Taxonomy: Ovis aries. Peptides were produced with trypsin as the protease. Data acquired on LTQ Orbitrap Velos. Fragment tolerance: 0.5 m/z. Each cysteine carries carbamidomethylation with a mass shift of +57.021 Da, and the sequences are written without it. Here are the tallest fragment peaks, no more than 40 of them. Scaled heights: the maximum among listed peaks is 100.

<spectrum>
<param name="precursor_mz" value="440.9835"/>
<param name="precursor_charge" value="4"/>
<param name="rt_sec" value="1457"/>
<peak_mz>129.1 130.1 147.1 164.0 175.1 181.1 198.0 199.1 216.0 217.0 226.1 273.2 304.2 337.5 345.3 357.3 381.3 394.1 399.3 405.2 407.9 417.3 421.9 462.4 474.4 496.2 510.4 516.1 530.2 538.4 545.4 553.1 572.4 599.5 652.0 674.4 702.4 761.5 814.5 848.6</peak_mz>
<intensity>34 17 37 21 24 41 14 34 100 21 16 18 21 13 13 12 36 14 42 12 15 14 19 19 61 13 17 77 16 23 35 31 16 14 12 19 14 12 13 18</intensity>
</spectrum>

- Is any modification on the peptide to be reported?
  Nope.

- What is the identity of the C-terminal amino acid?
  K, that is, lysine.

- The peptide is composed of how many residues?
  15 residues long.

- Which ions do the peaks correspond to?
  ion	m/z
y1 +K	147.1
y4 +IRE	545.4
y4^2+	273.2
y5 +E	674.4
y6 +S	761.5
y6^2+	381.3
y7 +S	848.6
y8^2+ +V	474.4
y9^2+ +Q	538.4
y11^2+ +LN	652.0
y13^3+ +DK	516.1
b2 +SQ	216.0
b5 +DKL	572.4
b7 +NQ	814.5
b7^2+	407.9
b13^3+	496.2
y1-H2O	129.1
b2-H2O	198.0
b2-NH3	199.1

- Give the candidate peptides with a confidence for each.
  SQDKLNQVSSEIREK
Match probability: 0.99

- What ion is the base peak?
  The annotation at m/z 216.0 is b2, which stands for the first 2 residues (SQ), charge 1+.